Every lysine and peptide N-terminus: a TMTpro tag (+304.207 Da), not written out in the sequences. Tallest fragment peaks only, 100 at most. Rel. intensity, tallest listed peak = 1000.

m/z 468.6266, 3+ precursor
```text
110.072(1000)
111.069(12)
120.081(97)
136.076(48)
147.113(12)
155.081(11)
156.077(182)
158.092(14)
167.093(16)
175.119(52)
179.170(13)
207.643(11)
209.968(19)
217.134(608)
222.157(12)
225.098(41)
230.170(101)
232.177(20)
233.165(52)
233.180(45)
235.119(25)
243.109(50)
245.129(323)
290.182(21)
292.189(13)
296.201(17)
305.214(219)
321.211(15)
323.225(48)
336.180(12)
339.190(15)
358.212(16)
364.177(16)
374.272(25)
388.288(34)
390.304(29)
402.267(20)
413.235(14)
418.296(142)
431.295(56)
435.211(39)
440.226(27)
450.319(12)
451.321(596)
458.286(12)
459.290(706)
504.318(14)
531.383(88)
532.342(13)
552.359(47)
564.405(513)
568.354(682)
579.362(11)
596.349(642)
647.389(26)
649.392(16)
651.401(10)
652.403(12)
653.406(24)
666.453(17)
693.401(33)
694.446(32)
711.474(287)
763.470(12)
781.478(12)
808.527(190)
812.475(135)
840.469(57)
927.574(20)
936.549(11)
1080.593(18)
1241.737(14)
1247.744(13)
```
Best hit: PGHPFIK
Confidence: 99%
Alternative assignments: none found
Modifications: only the fixed ones; Chemical formula: C55[13C]14H108N12[15N]4O14; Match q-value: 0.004; Observed mass: 1402.858 Da; Peptide ends: one end was not made by the enzyme; Order not fixed by the main ion series: none
Peak assignments:
110.072 H immonium
120.081 F immonium
217.134 int PF-CO
235.119 int HP
245.129 int PF
305.214 whole tag
358.212 int PFI
374.272 a(1)
402.267 b(1)
431.295 a(2)
451.321 y(1)
459.290 b(2)
564.405 y(2)
568.354 a(3)
596.349 b(3)
693.401 b(4)
694.446 y(3)-NH3
711.474 y(3)
808.527 y(4)
812.475 a(5)
840.469 b(5)

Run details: Origin (species): Homo sapiens. Digestion enzyme: trypsin. What were the spectra measured on? Q Exactive HF-X. Peaks come from MaxQuant's processed lists, in which most multiply charged fragments are given as 1+.